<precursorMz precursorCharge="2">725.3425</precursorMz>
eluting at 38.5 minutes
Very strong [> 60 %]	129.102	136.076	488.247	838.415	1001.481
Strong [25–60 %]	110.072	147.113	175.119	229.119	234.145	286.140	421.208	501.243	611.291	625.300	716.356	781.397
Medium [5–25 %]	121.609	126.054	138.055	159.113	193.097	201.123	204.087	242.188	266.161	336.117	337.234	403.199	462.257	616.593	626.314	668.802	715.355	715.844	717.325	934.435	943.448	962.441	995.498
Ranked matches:
- LDGYYGGVHPSER [very strong, 99%]
Modifications: none
Elemental formula: C64H92N18O21
Theoretical neutral mass: 1448.6684 Da
Precursor error: +1.4 ppm
Intensity explained: 66%
Bond coverage: 9 of 12
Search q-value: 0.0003
Peaks accounted for:
  488.247 y4
  838.415 y8
  1001.481 y9
  136.076 immonium Y
  110.072 immonium H
  175.119 y1
  625.300 y5
  611.291 y11(2+)
  286.140 b3
  501.243 y9(2+)
  229.119 b2
  781.397 y7
  336.117 int DGY
  962.441 b9
  668.802 y12(2+)
  201.123 a2

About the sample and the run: Proteins were digested with trypsin.